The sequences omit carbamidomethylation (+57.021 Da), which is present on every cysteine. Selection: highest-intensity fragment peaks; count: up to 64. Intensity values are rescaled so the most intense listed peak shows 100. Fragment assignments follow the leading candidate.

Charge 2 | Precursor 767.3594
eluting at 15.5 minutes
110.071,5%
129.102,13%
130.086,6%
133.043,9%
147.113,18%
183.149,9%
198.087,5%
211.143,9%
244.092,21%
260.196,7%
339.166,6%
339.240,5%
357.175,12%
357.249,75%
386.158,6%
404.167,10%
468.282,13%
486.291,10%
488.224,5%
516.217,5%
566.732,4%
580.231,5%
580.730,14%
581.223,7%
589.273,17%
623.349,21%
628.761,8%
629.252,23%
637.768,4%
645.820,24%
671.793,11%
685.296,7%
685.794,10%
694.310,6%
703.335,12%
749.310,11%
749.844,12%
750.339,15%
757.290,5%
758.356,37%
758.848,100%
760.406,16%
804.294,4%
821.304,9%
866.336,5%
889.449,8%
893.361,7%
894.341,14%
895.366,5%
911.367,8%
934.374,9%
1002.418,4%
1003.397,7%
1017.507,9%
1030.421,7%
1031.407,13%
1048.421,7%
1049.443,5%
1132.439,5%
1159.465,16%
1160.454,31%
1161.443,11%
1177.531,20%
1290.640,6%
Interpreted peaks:
147.11,y1 +K
260.20,y2 +L
357.25,y3 +P
486.29,y4 +E
623.35,y5 +H
760.41,y6 +H
889.45,y7 +E
1017.51,y8 +Q
1177.53,y9 +C
589.27,y9^2+
1290.64,y10 +L
645.82,y10^2+
703.34,y11^2+ +D
244.09,b2 +QD
357.18,b3 +L
911.37,b7
1048.42,b8 +H
637.77,b10^2+ +EP
694.31,b11^2+ +L
129.10,y1-18
130.09,y1-17
339.24,y3-18
468.28,y4-18
339.17,b3-18
757.29,b6-17
893.36,b7-18
894.34,b7-17
1030.42,b8-18
1031.41,b8-17
1159.47,b9-18
1160.45,b9-17
580.23,b9-18^2+
580.73,b9-17^2+
628.76,b10-18^2+
629.25,b10-17^2+
685.30,b11-18^2+
685.79,b11-17^2+
758.36,precursor-18^2+
758.85,precursor-17^2+
183.15,int. PL-28
211.14,int. PL
386.16,int. EHH-18
404.17,int. EHH
110.07,H immonium
133.04,C(cam) immonium
Ranking: {"QDLCQEHHEPLK": "99%"}
Modified residues: only the fixed ones; Elemental formula: C64H100N20O22S; Monoisotopic mass: 1532.7042 Da; Bonds covered: 11 of 11; Observed mass: 1532.704 Da

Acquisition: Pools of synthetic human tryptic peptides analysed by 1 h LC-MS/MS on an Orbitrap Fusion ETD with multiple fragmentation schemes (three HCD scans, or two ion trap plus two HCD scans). Sample conditions: run type: standard. Precursor fragmentation: HCD. Sample: chemically synthesised peptides.